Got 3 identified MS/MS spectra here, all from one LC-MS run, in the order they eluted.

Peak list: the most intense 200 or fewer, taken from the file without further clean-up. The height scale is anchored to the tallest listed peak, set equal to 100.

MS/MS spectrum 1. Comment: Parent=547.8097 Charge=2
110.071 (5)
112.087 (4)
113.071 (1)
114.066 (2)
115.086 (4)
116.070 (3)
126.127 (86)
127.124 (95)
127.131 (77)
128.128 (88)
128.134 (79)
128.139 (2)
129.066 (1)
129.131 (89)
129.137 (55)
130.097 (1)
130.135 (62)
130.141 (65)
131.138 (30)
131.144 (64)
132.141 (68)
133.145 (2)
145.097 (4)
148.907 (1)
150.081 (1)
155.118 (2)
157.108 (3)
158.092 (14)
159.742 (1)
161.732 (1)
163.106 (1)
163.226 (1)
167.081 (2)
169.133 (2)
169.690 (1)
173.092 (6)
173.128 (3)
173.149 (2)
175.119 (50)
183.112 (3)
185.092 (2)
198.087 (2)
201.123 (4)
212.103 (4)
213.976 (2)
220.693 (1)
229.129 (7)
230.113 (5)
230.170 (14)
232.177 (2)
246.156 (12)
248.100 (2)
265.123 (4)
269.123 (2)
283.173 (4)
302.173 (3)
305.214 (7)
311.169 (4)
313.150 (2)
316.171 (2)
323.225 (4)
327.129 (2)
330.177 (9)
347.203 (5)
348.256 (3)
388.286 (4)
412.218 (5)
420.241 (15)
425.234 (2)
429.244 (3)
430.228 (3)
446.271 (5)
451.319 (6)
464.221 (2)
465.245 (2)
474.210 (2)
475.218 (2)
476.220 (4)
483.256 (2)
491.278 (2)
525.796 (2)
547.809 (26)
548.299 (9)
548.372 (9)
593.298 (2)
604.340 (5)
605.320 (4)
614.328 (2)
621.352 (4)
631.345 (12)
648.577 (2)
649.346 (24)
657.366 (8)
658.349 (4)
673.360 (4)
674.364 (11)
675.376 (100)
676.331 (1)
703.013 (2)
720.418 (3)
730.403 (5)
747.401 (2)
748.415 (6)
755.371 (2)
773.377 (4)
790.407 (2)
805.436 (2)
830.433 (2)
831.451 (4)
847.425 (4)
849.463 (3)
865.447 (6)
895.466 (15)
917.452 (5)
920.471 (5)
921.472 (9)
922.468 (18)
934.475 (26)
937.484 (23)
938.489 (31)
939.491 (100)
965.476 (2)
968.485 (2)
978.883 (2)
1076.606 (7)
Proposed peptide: [+304.2071]-DAGTVTAR (confidence 0.99)
Fragment assignments:
175.119	y1
246.156	y2
347.203	y3
446.271	y4
604.340	y6
675.376	y7
420.241	b1
491.278	b2
649.346	b4
748.415	b5
849.463	b6
157.108	y1-H2O
158.092	y1-NH3
229.129	y2-NH3
330.177	y3-NH3
429.244	y4-NH3
657.366	y7-H2O
658.349	y7-NH3
730.403	b5-H2O
831.451	b6-H2O
621.352	a4
720.418	a5
547.809	parent++
212.103	internal-AGT-H2O
230.113	internal-AGT
302.173	internal-TVT
112.087	R-NH3 immonium
305.214	tag ion
126.127	tag reporter
127.124	tag reporter
127.131	tag reporter
128.128	tag reporter
128.134	tag reporter
128.139	tag reporter
129.131	tag reporter
129.137	tag reporter
130.135	tag reporter
130.141	tag reporter
131.138	tag reporter
131.144	tag reporter
132.141	tag reporter
133.145	tag reporter

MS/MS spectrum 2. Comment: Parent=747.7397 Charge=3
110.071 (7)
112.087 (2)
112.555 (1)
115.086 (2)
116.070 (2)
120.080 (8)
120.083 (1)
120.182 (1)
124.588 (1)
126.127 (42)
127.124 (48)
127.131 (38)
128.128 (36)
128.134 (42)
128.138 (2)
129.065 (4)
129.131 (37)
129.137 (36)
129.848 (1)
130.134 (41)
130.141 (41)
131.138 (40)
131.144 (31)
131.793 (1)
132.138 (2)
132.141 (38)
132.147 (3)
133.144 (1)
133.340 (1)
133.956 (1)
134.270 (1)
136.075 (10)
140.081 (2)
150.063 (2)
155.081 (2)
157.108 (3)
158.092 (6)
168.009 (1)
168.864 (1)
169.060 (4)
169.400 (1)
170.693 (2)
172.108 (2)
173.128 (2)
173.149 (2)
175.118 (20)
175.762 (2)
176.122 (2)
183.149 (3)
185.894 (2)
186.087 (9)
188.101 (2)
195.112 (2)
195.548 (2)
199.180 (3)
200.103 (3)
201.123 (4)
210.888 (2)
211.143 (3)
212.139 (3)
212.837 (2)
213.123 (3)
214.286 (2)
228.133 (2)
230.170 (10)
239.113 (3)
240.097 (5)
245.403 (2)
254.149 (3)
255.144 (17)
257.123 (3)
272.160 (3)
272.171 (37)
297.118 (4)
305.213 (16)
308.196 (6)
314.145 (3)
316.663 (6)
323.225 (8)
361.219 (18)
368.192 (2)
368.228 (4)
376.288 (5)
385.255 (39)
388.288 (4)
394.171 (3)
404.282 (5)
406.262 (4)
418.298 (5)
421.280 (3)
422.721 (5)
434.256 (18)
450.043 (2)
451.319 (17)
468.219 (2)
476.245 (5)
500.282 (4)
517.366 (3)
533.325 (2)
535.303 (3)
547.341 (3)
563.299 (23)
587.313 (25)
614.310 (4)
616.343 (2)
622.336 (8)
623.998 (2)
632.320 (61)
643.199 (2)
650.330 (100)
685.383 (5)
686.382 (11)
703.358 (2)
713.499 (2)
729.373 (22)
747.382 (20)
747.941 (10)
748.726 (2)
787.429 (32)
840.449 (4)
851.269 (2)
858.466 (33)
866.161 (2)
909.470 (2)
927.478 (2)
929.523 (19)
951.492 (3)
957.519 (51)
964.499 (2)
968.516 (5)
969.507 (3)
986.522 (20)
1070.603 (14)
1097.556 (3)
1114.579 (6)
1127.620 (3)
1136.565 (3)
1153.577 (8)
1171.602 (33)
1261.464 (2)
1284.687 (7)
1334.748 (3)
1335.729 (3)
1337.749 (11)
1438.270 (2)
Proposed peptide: [+304.2071]-EESPPLIGQQATVSDIPR (confidence 0.99)
Fragment assignments:
175.118	y1
272.171	y2
385.255	y3
500.282	y4
587.313	y5
686.382	y6
787.429	y7
858.466	y8
986.522	y9
1114.579	y10
1171.602	y11
1284.687	y12
434.256	b1
563.299	b2
650.330	b3
957.519	b6
1070.603	b7
1127.620	b8
157.108	y1-H2O
158.092	y1-NH3
255.144	y2-NH3
368.228	y3-NH3
840.449	y8-H2O
968.516	y9-H2O
1097.556	y10-NH3
632.320	b3-H2O
729.373	b4-H2O
406.262	a1
535.303	a2
622.336	a3
929.523	a6
172.108	internal-QA-CO
173.128	internal-TV-CO
183.149	internal-PL-CO
186.087	internal-GQ
195.112	internal-PP
200.103	internal-QA
201.123	internal-TV
211.143	internal-PL
254.149	internal-ATV-H2O
257.123	internal-QQ
272.160	internal-ATV
308.196	internal-PPL
314.145	internal-GQQ
421.280	internal-PPLI
112.087	R-NH3 immonium
305.213	tag ion
126.127	tag reporter
127.124	tag reporter
127.131	tag reporter
128.128	tag reporter
128.134	tag reporter
128.138	tag reporter
129.131	tag reporter
129.137	tag reporter
130.134	tag reporter
130.141	tag reporter
131.138	tag reporter
131.144	tag reporter
132.138	tag reporter
132.141	tag reporter
132.147	tag reporter
133.144	tag reporter
176.122	y1 isotope

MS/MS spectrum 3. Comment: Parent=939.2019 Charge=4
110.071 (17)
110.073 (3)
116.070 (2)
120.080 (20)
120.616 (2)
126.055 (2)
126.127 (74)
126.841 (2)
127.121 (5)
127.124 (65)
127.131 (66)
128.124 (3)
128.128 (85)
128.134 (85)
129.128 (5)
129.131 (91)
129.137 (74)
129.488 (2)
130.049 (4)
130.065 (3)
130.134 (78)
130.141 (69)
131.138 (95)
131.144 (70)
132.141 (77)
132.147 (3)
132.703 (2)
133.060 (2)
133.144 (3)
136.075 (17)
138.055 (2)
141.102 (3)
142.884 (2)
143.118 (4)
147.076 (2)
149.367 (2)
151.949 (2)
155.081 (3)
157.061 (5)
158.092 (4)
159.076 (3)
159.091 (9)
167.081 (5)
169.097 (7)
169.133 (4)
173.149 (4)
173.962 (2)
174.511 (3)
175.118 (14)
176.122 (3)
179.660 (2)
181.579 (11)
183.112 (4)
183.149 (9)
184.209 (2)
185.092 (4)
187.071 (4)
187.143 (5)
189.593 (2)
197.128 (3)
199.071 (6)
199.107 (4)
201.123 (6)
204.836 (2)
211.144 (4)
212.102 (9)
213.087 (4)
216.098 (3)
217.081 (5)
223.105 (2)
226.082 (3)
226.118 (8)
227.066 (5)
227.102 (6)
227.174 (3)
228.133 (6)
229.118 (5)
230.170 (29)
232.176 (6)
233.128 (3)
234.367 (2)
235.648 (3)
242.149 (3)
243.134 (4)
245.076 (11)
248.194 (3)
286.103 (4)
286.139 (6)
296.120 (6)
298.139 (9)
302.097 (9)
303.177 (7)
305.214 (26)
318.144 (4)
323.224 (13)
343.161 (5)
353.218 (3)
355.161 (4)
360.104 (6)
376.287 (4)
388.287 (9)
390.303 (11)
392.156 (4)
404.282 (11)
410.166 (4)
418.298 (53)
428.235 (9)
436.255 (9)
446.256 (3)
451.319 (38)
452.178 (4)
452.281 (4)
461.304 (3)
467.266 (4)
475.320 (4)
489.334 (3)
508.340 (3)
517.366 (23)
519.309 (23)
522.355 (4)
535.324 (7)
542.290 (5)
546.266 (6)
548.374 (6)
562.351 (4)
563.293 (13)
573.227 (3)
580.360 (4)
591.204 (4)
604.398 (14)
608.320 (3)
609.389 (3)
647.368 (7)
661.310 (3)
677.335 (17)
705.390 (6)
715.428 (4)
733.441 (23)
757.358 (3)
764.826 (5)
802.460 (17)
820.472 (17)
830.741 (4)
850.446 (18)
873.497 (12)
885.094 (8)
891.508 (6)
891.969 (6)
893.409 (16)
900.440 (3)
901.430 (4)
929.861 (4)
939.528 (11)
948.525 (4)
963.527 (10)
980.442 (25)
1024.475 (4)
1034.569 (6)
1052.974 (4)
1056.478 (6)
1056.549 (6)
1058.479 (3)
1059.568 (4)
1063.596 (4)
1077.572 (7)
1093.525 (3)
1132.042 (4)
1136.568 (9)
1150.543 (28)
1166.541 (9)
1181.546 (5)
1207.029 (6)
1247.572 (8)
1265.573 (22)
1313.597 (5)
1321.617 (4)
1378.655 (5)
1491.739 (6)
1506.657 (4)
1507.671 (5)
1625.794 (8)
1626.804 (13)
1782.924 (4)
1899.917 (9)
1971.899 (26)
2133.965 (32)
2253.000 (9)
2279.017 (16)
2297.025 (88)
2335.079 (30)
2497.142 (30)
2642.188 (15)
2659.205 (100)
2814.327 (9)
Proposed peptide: [+304.2071]-LVSESAGEDEDSASNGPAEILLDGLSSENPYGAR (confidence 0.99)
Fragment assignments:
175.118	y1
303.177	y3
563.293	y5
677.335	y6
893.409	y8
980.442	y9
1093.525	y10
1150.543	y11
1265.573	y12
1378.655	y13
1491.739	y14
418.298	b1
517.366	b2
604.398	b3
733.441	b4
820.472	b5
891.508	b6
948.525	b7
1077.572	b8
158.092	y1-NH3
546.266	y5-NH3
1247.572	y12-H2O
2659.205	y26-H2O
715.428	b4-H2O
802.460	b5-H2O
873.497	b6-H2O
1059.568	b8-H2O
390.303	a1
216.098	internal-SAG
226.118	internal-GPA
286.139	internal-LDG
298.139	internal-PAE
302.097	internal-GED
318.144	internal-PYG
355.161	internal-GPAE
360.104	internal-DED
136.075	Y immonium
305.214	tag ion
126.127	tag reporter
127.121	tag reporter
127.124	tag reporter
127.131	tag reporter
128.124	tag reporter
128.128	tag reporter
128.134	tag reporter
129.128	tag reporter
129.131	tag reporter
129.137	tag reporter
130.134	tag reporter
130.141	tag reporter
131.138	tag reporter
131.144	tag reporter
132.141	tag reporter
132.147	tag reporter
133.144	tag reporter
176.122	y1 isotope

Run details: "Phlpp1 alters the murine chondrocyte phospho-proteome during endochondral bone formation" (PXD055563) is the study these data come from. Sampled organism(s): Mus musculus. Recorded for this sample: material: chondrocytes; extract: total protein (unenriched); fraction: 03. The proteins were cleaved with trypsin. Which instrument? Orbitrap Fusion Lumos.